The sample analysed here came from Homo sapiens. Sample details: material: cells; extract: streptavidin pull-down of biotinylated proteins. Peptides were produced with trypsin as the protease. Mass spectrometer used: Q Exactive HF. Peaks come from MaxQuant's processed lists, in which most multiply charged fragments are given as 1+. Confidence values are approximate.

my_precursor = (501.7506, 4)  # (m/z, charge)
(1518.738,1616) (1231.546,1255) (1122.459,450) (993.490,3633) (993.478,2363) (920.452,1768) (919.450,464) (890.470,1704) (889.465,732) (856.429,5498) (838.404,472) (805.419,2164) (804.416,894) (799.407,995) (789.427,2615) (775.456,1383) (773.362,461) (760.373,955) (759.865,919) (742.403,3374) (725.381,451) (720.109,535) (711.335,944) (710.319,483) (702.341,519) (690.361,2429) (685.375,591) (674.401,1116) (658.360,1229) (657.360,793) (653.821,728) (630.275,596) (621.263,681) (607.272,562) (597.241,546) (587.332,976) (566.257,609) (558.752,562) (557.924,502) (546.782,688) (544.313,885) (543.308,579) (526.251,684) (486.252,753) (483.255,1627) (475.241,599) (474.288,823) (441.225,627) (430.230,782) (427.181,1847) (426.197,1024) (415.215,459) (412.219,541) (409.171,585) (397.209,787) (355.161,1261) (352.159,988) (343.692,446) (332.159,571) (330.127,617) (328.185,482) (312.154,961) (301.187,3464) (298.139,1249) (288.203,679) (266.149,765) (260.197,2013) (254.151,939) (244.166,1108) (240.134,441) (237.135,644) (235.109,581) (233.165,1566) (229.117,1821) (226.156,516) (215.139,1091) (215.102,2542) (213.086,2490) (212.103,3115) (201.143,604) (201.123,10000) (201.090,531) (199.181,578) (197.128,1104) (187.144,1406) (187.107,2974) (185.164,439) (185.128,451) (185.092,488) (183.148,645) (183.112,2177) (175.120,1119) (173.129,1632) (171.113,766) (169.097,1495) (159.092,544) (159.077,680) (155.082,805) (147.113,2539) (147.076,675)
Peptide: VDISAPDVDVHGPDW[+3.9949]HLK
How sure: 85%
Mods: oxidation to kynurenine on W15
Chemical formula: C89H134N24O29
Share of listed intensity explained: 31%
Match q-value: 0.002
Protein match: Neuroblast differentiation-associated protein AHNAK (AHNAK, Q09666)
Residues: 1364-1381
Organism: Homo sapiens
Assignments:
147.113 → y1
260.197 → y2
587.332 → y4
799.407 → y6
856.429 → y7
993.490 → y8
546.782 → y9 2+
653.821 → y11 2+
711.335 → y12 2+
1518.738 → y13
759.865 → y13 2+
215.102 → b2
328.185 → b3
415.215 → b4
486.252 → b5
702.341 → y12-H2O 2+
397.209 → b4-H2O
920.452 → b17-H2O 2+
187.107 → a2
312.154 → internal-PDV
330.127 → internal-DVD
352.159 → internal-DVH
427.181 → internal-PDVD
441.225 → internal-W[+3.9949]HL
526.251 → internal-PDVDV
159.092 → Imm-W
760.373 → y13 2+ M+1